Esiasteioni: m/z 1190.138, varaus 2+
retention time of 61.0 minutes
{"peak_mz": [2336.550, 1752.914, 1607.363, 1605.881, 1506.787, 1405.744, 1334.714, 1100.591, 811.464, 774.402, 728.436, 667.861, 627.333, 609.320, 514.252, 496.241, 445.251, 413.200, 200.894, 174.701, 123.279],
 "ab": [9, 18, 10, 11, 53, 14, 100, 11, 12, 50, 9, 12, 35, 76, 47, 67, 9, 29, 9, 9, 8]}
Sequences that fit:
1. [Delta:H(2)C(2)]-ISGETIFVTAPHEATAGIIGVNR, probability 0.40
Observed mass: 2378.261 Da
Fragment ions: y4 at 445.251, y7 at 728.436, y11 at 1100.591, y13 at 1334.714, y13++ at 667.861, y14 at 1405.744, y15 at 1506.787, y16 at 1605.881, y17 at 1752.914, b4 at 413.200, b5 at 514.252, b6 at 627.333, b7 at 774.402, b5-H2O at 496.241, b6-H2O at 609.320

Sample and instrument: Taxon: Homo sapiens. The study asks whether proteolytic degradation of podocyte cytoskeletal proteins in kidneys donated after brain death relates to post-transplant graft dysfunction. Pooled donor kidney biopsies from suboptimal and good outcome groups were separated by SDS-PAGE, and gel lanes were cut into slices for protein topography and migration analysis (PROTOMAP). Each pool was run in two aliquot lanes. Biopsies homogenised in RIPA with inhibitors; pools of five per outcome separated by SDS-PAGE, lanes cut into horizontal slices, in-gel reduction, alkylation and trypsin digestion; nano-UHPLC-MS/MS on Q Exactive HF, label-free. Conditions of this sample: run type: fraction series; material: kidney cortex biopsy, pooled; fraction: gel slice 05. Proteolysis was carried out with trypsin. Instrument of acquisition: Q Exactive HF.